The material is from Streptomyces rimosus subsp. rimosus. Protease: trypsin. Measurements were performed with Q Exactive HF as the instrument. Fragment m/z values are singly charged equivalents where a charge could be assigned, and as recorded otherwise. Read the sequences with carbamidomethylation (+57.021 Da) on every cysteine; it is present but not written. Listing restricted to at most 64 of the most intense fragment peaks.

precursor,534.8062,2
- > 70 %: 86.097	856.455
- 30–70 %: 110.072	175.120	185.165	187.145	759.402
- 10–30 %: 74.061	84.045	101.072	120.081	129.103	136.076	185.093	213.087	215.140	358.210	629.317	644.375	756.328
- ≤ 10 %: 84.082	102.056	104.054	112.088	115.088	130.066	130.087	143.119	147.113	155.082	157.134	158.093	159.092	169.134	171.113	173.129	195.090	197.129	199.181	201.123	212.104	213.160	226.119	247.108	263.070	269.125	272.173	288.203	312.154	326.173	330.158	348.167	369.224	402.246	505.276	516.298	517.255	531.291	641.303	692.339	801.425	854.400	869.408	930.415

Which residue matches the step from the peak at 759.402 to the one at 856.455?
The residue matching the gap of 97.053 is proline (P), residue mass 97.053.

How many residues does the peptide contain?
A total of 9 residues.

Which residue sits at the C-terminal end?
Arginine, written R.

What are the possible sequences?
LVPDLEQVR (secure)

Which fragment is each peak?
L/I immonium: 86.097
y7: 856.455
y6: 759.402
y1: 175.120
a2: 185.165
y5: 644.375
int. PD: 213.087
Q immonium: 101.072
int. PD-CO: 185.093
E-H2O immonium: 84.045
y4: 531.291
b2: 213.160
E immonium: 102.056
int. VP: 197.129
y3: 402.246
int. VP-CO: 169.134
y1-NH3: 158.093
R-NH3 immonium: 112.088
int. VPD: 312.154
int. PDL: 326.173

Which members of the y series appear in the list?
y1, y3, y4, y5, y6 and y7.

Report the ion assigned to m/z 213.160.
The peak at m/z 213.160 is assigned to b2, which represents the first 2 residues (LV), charge 1+.

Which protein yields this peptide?
Ferredoxin--NADP reductase (SRIMR7_22015, A0ABY3Z3J4), residues 101 to 109.

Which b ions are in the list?
b2.